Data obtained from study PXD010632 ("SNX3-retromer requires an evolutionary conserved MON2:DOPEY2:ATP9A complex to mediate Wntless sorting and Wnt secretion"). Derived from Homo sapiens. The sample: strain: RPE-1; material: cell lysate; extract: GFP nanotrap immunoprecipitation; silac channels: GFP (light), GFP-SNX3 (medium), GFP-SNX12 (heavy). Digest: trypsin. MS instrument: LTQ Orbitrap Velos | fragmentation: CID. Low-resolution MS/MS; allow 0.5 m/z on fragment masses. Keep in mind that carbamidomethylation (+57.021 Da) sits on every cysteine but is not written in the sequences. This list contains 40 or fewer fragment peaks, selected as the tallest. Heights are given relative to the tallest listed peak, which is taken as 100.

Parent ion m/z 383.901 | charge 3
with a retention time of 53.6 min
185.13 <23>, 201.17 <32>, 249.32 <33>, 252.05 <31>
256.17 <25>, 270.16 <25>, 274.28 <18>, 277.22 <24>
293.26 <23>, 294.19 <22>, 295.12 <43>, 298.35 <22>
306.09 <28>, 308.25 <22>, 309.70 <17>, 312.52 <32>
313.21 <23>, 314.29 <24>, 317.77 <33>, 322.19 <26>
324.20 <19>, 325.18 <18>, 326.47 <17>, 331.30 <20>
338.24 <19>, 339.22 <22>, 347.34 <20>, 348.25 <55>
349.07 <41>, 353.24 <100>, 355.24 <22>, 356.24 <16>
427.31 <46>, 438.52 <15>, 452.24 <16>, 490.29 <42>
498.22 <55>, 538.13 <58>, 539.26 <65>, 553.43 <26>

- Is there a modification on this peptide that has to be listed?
  Yes; a heavy SILAC label on R2 and a heavy SILAC label on R10.

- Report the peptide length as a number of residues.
  It has 10 residues.

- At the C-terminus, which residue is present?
  Arginine, symbol R.

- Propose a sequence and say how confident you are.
  TR[Label:13C(6)15N(4)]GTLLALER[Label:13C(6)15N(4)] - 99%

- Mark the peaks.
  539.26 [b5] | 498.22 [y4] | 427.31 [y3] | 270.16 [b5^2+] | 314.29 [y2] | 185.13 [y1]

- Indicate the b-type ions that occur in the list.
  b5.

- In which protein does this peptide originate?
  Thrombospondin-1 (THBS1, P07996), residues 100 to 109.

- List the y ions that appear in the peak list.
  y1, y2, y3 and y4.

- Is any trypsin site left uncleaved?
  The peptide contains none.